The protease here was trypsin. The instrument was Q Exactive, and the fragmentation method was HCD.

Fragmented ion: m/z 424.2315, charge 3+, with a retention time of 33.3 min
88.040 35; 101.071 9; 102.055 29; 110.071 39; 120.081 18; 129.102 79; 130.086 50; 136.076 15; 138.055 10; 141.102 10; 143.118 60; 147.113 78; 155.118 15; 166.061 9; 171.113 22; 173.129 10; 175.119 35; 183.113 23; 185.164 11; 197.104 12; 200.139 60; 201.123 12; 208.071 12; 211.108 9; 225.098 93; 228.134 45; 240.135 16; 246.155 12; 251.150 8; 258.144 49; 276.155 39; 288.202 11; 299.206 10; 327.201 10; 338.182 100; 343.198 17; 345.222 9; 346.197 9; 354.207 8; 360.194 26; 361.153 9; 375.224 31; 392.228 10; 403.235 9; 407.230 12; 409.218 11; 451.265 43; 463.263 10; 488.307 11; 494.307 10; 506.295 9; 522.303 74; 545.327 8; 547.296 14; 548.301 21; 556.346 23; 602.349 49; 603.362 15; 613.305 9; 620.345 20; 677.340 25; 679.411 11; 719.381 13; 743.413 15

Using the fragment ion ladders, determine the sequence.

For precursor m/z 424.2315 and charge 3+: neutral mass 1269.673 Da.

Start at 19.018 (water plus a proton) and follow the y series from the C-terminus:
y1 147.113: +128.095 = K
y2 276.155: +129.042 = E
y3 375.224: +99.069 = V
y4 488.307: +113.083 = L/I
y5 545.327: +57.020 = G
y6 602.349: +57.022 = G
Whole peptide (MH+) minus the last y ion: 668.33 = unidentified residues

We read the b series from the N-terminus, starting from a proton (1.007):
b2 225.098: +224.091 = maybe H + S; order not shown
b3 338.182: +113.084 = L/I
b4 451.265: +113.083 = L/I
b5 522.303: +71.038 = A

The complement of y 602.349 lies 147.04 from b 522.303: M(+15.99)

Reading, N- to C-terminus: [gap 224.091]LLAM[Oxidation]GGLVEK (unresolved stretches are given as masses). I and L are not distinguished.

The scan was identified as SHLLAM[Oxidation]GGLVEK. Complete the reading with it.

224.091 Da is SH, whose residues add up to 224.091.
Its calculated mass is 1269.675 Da, and the precursor gives 1269.673.

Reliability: 0.99
Peak labels: 102.055 -> immonium E; 110.071 -> immonium H; 129.102 -> y1-H2O; 130.086 -> y1-NH3; 143.118 -> internal-GL-CO; 147.113 -> y1; 171.113 -> internal-GL; 197.104 -> a2; 225.098 -> b2; 228.134 -> internal-GGL; 251.150 -> internal-HL; 258.144 -> y2-H2O; 276.155 -> y2; 327.201 -> internal-GGLV; 338.182 -> b3; 375.224 -> y3; 451.265 -> b4; 488.307 -> y4; 494.307 -> a5; 522.303 -> b5; 545.327 -> y5; 602.349 -> y6; 719.381 -> b8-CH4SO